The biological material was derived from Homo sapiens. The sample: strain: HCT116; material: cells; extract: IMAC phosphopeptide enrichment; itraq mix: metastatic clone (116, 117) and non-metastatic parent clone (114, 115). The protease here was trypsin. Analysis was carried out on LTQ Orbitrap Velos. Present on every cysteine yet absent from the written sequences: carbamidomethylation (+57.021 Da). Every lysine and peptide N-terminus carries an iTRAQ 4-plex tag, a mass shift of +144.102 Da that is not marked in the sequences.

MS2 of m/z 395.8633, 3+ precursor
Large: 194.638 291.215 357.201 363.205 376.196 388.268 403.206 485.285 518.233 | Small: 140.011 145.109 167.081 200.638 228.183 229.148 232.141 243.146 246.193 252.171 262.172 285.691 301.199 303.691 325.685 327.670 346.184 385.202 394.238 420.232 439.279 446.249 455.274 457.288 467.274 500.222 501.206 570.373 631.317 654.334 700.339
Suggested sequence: SNGDLS[+79.9663]PK (99%)
PTMs: phosphorylation on S6 | Precursor mass error: -0.1 ppm | Bond coverage: 7 of 7 | Source protein: MARCKS-related protein (MARCKSL1, P49006) | Residues: 36-43 | Species: Homo sapiens | Neutral mass: 1184.568 Da | Order taken from the database: none
Assignments:
tag ion: 145.11
y2++: 194.64
y3-H3PO4++: 229.15
b1+: 232.14
y4-H3PO4++: 285.69
y1+: 291.22
b2+: 346.18
parent-H3PO4+++: 363.21
y2+: 388.27
b3+: 403.21
y3-H3PO4+: 457.29
b4-H2O+: 500.22
b4-NH3+: 501.21
b4+: 518.23
y4-H3PO4+: 570.37
b5+: 631.32
b6-H3PO4+: 700.34